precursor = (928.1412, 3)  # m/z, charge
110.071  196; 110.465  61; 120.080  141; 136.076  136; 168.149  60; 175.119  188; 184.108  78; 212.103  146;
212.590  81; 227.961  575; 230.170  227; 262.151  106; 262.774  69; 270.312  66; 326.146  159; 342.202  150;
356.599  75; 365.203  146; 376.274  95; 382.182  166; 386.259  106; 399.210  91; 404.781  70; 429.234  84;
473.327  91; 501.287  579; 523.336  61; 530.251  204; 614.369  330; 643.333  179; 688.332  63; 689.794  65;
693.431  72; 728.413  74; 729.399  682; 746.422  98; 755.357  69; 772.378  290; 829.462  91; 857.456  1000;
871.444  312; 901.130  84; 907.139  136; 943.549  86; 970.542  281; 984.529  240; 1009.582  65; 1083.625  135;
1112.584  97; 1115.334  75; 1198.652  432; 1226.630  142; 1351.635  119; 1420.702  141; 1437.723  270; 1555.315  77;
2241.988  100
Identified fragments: 175.12 y_1; 262.15 y_2; 399.21 y_3; 530.25 y_4; 643.33 y_5; 772.38 y_6; 871.44 y_7; 984.53 y_8; 1112.58 y_9; 1226.63 y_10; 1437.72 y_12; 386.26 b_2; 501.29 b_3; 614.37 b_4; 729.40 b_5; 857.46 b_6; 970.54 b_7; 1083.63 b_8; 1198.65 b_9; 382.18 y_3-NH3; 755.36 y_6-NH3; 1420.70 y_12-NH3; 829.46 a_6; 184.11 int PN-CO; 212.10 int PN; 326.15 int PNN; 342.20 int LLD; 110.07 imm(H); 230.17 cleaved tag
Peptide matches:
- (+229.16)-GVDLDQLLDM(+15.99)PNNQLVELMHSR	very high
Molecular formula: C115[13C]4H197N32[15N]O39S2
Backbone bonds with an ion: 19 of 21
Taxon: Drosophila melanogaster
Observed mass: 2781.402 Da
Order not shown by the fragments: G1-V2, P11-N12

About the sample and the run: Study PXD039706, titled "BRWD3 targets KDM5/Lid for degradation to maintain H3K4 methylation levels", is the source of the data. Taxonomy: Drosophila melanogaster. Experimental condition: material: embryos; time: 18-24 h after egg laying; extract: anti-HA immunoprecipitation; mixed conditions: BRWD3-HA IP and Oregon-R control IP, 3 replicates each. The proteins underwent trypsin digestion. Spectra were recorded on Orbitrap Fusion using HCD fragmentation.